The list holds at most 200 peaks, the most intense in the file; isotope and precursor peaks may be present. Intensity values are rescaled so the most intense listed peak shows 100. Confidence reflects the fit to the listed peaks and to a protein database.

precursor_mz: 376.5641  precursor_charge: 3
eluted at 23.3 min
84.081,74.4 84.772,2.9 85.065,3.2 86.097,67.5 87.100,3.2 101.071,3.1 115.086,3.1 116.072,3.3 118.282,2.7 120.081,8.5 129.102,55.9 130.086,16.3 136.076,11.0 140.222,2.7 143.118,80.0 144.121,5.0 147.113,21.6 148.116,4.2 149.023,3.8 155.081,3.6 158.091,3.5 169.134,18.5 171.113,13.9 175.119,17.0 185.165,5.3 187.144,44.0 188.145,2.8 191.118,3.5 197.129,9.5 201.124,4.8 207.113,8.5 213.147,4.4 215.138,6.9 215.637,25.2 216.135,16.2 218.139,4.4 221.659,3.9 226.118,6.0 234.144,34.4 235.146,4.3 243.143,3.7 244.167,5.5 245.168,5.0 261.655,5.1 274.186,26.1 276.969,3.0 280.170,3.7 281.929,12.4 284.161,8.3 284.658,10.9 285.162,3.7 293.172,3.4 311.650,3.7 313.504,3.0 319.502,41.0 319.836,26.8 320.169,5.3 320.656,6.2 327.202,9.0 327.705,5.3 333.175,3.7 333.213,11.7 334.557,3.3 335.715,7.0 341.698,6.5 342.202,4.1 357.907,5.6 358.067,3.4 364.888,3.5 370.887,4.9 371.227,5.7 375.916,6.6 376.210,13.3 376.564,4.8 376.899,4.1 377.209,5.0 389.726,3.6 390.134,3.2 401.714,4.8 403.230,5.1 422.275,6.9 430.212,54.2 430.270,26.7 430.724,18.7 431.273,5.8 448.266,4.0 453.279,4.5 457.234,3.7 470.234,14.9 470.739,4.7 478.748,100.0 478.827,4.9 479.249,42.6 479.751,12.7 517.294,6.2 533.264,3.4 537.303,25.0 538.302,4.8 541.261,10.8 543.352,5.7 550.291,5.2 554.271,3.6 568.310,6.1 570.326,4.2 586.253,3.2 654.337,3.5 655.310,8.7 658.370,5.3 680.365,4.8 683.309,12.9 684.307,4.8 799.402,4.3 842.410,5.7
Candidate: KNKVDLPVSK (99%)
Calculated monoisotopic mass: 1126.6710 Da
Precursor error: -0.5 ppm
Explained intensity: 33%
Bonds covered: 7 of 9
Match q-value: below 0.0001
Protein: 3-hydroxyisobutyrate dehydrogenase (BATR1942_02815, A0ABM5LUM6)
Protein's organism: Bacillus atrophaeus
Measured neutral mass: 1126.670 Da
Order taken from the database: K1-N2, K3-V4
Peak identities: y1 = 147.113 | y2 = 234.144 | y3 = 333.213 | y4 = 430.270 | y4^2 = 215.637 | y5 = 543.352 | y6 = 658.370 | b2 = 243.143 | b5^2 = 293.172 | y1-18 = 129.102 | y1-17 = 130.086 | y2-18 = 216.135 | b2-17 = 226.118 | b4-17 = 453.279 | b5-17 = 568.310 | b5-17^2 = 284.658 | b7-17^2 = 389.726 | parent-17^3 = 370.887 | parent^3 = 376.564 | int PVS = 284.161 | imm(K-17) = 84.081 | imm(L/I) = 86.097 | imm(L/I) isotope = 87.100 | y1 isotope = 148.116 | y2 isotope = 235.146 | b5-17^2 isotope = 285.162 | parent^3 isotope = 376.899 | y4 isotope = 431.273

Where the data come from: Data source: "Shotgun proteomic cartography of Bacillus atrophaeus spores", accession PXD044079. Sample origin: Bacillus atrophaeus ATCC 9372. Digestion was done with trypsin. Mass spectrometer used: Q Exactive HF.